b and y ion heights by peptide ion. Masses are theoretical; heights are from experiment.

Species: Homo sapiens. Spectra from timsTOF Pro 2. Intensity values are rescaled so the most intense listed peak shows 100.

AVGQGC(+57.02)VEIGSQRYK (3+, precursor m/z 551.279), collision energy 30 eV
310.176 = 22 [y2];
356.193 = 21 [b4];
426.240 = 32 [y7++];
490.762 = 28 [y8++];
540.296 = 16 [y9++];
573.245 = 22 [b6];
620.311 = 25 [y10++];
648.822 = 41 [y11++];
672.313 = 18 [b7];
681.368 = 22 [y5];
712.851 = 18 [y12++];
738.389 = 100 [y6];
741.362 = 75 [y13++];
851.473 = 28 [y7];
980.516 = 41 [y8];
1079.584 = 8 [y9];
1296.636 = 13 [y11]

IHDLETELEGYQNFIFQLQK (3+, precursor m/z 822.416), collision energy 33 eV
251.150 = 44 [b2];
275.171 = 54 [y2];
388.255 = 49 [y3];
476.243 = 51 [b8++];
516.314 = 71 [y4];
540.764 = 34 [b9++];
569.275 = 40 [b10++];
608.304 = 11 [b5];
650.806 = 45 [b11++];
663.382 = 27 [y5];
664.854 = 43 [y10++];
693.364 = 100 [y11++];
709.352 = 44 [b6];
714.836 = 53 [b12++];
757.886 = 52 [y12++];
771.857 = 36 [b13++];
776.466 = 33 [y6];
838.394 = 23 [b7];
845.391 = 56 [b14++];
901.933 = 46 [b15++];
923.535 = 11 [y7];
951.478 = 46 [b8];
975.468 = 37 [b16++];
1037.578 = 36 [y8];
1039.497 = 33 [b17++];
1080.521 = 63 [b9];
1096.039 = 45 [b18++];
1137.542 = 35 [b10];
1160.068 = 55 [b19++];
1165.636 = 30 [y9];
1300.606 = 19 [b11];
1385.721 = 19 [y11];
1428.664 = 16 [b12]

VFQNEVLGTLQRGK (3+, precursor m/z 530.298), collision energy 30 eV
360.235 = 51 [y3];
436.769 = 37 [y8++];
607.846 = 100 [y11++];
618.288 = 97 [b5];
671.875 = 61 [y12++];
745.410 = 37 [y13++];
759.447 = 51 [y7];
872.531 = 43 [y8];
971.600 = 44 [y9]

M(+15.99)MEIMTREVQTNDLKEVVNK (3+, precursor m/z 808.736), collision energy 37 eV
360.224 = 77 [y3];
408.126 = 89 [b3];
415.261 = 97 [y7++];
529.796 = 68 [y9++];
569.259 = 100 [b9++];
588.335 = 56 [y5];
644.349 = 50 [y11++];
652.250 = 39 [b5];
716.430 = 73 [y6];
740.833 = 82 [b12++];
798.347 = 50 [b13++];
952.499 = 92 [y16++];
1009.041 = 44 [y17++];
1032.992 = 62 [b17++];
1058.584 = 22 [y9];
1073.562 = 56 [y18++];
1082.526 = 58 [b18++];
1137.510 = 13 [b9];
1139.547 = 61 [b19++];
1159.632 = 11 [y10];
1265.569 = 6 [b10];
1386.759 = 8 [y12];
1595.686 = 35 [b13]

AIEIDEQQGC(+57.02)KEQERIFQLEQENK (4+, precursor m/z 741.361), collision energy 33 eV
261.156 = 34 [y2];
314.171 = 44 [b3];
518.257 = 23 [y4];
518.259 = 27 [y8++];
542.282 = 22 [b5];
647.299 = 28 [y5];
671.325 = 20 [b6];
717.373 = 33 [y11++];
845.923 = 32 [y13++];
888.442 = 36 [y7];
927.442 = 100 [b8];
964.463 = 43 [b16++];
989.986 = 43 [y15++];
1018.497 = 43 [y16++];
1082.526 = 31 [y17++];
1146.556 = 15 [y18++]

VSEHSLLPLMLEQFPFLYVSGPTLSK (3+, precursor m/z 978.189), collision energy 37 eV
540.241 = 34 [b5];
545.329 = 46 [y5];
602.351 = 95 [y6];
610.839 = 69 [b11++];
653.325 = 8 [b6];
654.864 = 100 [y12++];
675.360 = 23 [b12++];
689.383 = 27 [y7];
728.398 = 60 [y13++];
739.390 = 53 [b13++];
766.409 = 52 [b7];
788.451 = 61 [y8];
812.924 = 77 [b14++];
861.450 = 28 [b15++];
951.515 = 31 [y9];
976.546 = 66 [b9];
991.526 = 48 [b17++];
1064.599 = 6 [y10];
1084.079 = 48 [y19++];
1107.587 = 70 [b10];
1166.108 = 51 [b20++];
1211.667 = 27 [y11];
1308.720 = 30 [y12];
1349.713 = 43 [b12];
1477.772 = 40 [b13];
1624.840 = 44 [b14]

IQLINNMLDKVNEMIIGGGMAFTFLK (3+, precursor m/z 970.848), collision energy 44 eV
355.234 = 92 [b3];
857.459 = 41 [y7];
885.468 = 78 [b15++];
914.480 = 73 [y8];
1027.542 = 48 [b19++];
1028.523 = 100 [y10];
1055.555 = 34 [b9]